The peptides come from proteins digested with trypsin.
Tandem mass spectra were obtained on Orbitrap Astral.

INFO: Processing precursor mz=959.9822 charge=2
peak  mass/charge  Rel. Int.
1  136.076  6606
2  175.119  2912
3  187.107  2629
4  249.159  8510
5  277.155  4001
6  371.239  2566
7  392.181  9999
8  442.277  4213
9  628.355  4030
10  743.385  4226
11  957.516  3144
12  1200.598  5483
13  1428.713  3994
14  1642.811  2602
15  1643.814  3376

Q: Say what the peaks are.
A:
m/z 175.119: y1
m/z 371.239: y3
m/z 442.277: y4
m/z 628.355: y5
m/z 743.385: y6
m/z 957.516: y8
m/z 1200.598: y10
m/z 1428.713: y12
m/z 1642.811: y14
m/z 277.155: b2
m/z 392.181: b3
m/z 249.159: a2
m/z 136.076: immonium Y
m/z 1643.814: y14 M+1

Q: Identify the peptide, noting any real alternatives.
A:
1) YIDVDLNETLDWAPVR (confident)